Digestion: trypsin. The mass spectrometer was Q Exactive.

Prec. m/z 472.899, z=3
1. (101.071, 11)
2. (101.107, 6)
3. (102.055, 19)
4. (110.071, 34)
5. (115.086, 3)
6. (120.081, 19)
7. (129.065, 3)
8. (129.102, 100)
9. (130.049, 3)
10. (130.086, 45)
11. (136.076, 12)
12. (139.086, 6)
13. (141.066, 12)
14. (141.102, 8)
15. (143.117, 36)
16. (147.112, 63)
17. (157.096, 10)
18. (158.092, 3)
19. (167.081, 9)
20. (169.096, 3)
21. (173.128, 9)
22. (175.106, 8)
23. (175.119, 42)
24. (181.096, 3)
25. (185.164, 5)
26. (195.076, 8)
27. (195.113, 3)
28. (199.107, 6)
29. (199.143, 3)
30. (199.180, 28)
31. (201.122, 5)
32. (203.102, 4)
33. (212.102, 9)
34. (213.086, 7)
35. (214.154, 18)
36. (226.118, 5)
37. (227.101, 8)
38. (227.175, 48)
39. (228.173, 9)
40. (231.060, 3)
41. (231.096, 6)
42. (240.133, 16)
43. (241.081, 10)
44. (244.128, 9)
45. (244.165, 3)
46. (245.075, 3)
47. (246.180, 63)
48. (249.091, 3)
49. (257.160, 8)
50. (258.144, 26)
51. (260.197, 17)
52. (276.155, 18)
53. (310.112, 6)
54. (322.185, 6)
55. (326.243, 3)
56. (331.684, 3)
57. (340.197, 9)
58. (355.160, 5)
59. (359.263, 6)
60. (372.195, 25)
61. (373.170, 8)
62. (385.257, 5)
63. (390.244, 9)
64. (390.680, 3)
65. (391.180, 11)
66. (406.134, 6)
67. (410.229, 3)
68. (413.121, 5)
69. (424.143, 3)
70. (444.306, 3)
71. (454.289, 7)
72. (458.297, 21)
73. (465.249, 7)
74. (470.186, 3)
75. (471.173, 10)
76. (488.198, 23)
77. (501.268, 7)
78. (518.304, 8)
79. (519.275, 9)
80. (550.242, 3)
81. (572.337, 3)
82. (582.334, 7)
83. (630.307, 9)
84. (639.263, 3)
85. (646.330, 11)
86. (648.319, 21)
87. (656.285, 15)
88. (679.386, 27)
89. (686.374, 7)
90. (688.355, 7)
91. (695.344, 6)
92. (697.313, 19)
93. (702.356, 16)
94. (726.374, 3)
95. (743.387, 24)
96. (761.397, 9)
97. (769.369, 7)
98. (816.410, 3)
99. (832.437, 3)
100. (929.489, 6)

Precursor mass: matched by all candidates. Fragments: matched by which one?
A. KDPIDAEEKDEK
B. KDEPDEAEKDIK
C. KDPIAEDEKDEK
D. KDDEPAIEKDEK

The answer is D. Series b and y, matched ions: 7 for A, 5 for B, 7 for C and 13 for D.

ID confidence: almost certain, 99%
Fragment annotation: 101.107 is a1, 102.055 is imm E, 129.102 is y1-H2O, 130.086 is y1-NH3, 147.112 is y1, 226.118 is b2-H2O, 227.101 is b2-NH3, 244.128 is b2, 258.144 is y2-H2O, 276.155 is y2, 372.195 is y6-H2O^2, 373.170 is y3-H2O, 391.180 is y3, 465.249 is y8^2, 470.186 is b4-H2O, 471.173 is b4-NH3, 488.198 is b4, 501.268 is y4-H2O, 519.275 is y4, 630.307 is y5-H2O, 639.263 is b6-NH3, 648.319 is y5, 656.285 is b6, 743.387 is y6-H2O, 761.397 is y6, 769.369 is b7, 832.437 is y7, 929.489 is y8